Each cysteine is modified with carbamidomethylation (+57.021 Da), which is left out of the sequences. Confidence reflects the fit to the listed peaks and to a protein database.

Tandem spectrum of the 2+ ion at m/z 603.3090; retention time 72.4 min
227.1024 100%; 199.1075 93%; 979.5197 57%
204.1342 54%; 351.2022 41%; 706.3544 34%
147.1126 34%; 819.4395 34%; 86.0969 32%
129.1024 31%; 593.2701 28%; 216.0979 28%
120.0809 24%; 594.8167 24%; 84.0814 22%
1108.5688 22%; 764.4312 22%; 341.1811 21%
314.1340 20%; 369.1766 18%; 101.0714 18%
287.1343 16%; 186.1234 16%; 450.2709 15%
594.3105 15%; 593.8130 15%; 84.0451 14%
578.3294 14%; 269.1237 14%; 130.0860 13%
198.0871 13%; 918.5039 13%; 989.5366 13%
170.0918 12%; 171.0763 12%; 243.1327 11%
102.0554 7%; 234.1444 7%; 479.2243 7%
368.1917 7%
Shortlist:
#1 PESQSVQVFGK (prob. 99%)
PTMs: none; Molecular formula: C53H84N14O18; Theoretical neutral mass: 1204.6088 Da; Intensity explained: 68%; Protein: RS16, ribosomal protein 16 40S small ribosomal subunit (RS16, B8BZD7); Protein positions: 2-12; Precursor neutral mass: 1204.603 Da
Fragment ions: Imm-E-H2O 84.0451; Imm-K-NH3 84.0814; Imm-Q 101.0714; Imm-E 102.0554; Imm-F 120.0809; y1-H2O 129.1024; y1-NH3 130.0860; y1 147.1126; y2-H2O 186.1234; int SQ-H2O 198.0871; a2 199.1075; y2 204.1342; int SQ 216.0979; b2 227.1024; b3 314.1340; y3 351.2022; y4 450.2709; y5 578.3294; parent-H2O^2 594.3105; y7 764.4312; y9 979.5197; y10 1108.5688

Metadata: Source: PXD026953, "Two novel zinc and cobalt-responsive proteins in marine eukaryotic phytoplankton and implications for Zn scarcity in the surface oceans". The sample: organism: Thalassiosira pseudonana; strain: CCMP1335; material: whole cells; treatment: zinc added (no cobalt); time: log phase; medium: EDTA-buffered trace metal seawater medium. The proteins were cleaved with trypsin. MS used: Q Exactive.